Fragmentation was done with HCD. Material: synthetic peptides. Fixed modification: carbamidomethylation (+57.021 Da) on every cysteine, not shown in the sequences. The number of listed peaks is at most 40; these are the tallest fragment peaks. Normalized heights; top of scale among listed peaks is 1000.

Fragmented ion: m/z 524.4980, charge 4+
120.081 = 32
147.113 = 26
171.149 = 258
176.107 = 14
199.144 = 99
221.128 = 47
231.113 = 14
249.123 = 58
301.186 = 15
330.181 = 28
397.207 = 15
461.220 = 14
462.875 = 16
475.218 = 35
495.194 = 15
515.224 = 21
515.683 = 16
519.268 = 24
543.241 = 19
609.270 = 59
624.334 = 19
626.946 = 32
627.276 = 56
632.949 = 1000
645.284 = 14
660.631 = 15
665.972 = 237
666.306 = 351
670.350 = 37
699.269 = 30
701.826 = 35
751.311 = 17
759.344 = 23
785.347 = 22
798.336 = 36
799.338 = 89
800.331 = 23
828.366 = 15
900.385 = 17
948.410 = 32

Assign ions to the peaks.
147.113: y1+ +K | 785.347: y6+ | 948.410: y7+ +Y | 543.241: y8++ +H | 645.284: y10++ +GF | 701.826: y11++ +I | 759.344: y12++ +D | 609.270: y15+++ +GNH | 632.949: y16+++ +A | 665.972: y17+++ +V | 199.144: b2+ +VV | 171.149: a2+ | 120.081: Imm-F | 666.306: y17+++ iso1

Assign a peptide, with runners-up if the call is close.
VVAGNHDIGFHYEMNTYK (confidence 0.99)

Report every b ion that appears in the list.
b2.

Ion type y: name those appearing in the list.
y1, y6, y7, y8, y10, y11, y12, y15, y16 and y17.

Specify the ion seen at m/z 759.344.
m/z 759.344: y12++, the last 12 residues (DIGFHYEMNTYK), charge 2+.